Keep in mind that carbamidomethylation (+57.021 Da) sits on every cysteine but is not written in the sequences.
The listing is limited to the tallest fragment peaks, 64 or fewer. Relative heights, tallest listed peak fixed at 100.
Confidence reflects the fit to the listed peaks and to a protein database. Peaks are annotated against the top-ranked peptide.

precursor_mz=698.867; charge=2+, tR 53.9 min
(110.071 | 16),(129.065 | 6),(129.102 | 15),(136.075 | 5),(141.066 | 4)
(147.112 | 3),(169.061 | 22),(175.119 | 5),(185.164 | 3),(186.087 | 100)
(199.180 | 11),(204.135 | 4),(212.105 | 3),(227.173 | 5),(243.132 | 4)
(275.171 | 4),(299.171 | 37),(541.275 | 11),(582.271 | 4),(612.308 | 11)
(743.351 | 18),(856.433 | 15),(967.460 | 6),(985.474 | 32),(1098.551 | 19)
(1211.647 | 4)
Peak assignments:
  147.11 y1
  204.14 y2
  275.17 y3
  541.28 y5
  612.31 y6
  743.35 y7
  856.43 y8
  985.47 y9
  1098.55 y10
  1211.65 y11
  186.09 b2
  299.17 b3
  129.10 y1-H2O
  967.46 y9-H2O
  169.06 b2-NH3
  129.07 internal AG
  199.18 internal LI-CO
  227.17 internal LI
  243.13 internal IE
  110.07 Imm-H
Best match: GQLIEIMAHEAGK
Est. probability: 0.99
Mods: none
Elemental formula: C60H101N17O19S
Calculated monoisotopic mass: 1395.7180 Da
Intensity explained: 93%
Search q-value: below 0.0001
Order not shown by the fragments: G1-Q2, H9-E10

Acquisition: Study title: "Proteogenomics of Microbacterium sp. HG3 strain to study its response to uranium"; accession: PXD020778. The sample was prepared from Microbacterium sp. Experimental condition: strain: HG3. The proteins were cleaved with trypsin. The mass spectrometer used for acquisition was Q Exactive HF.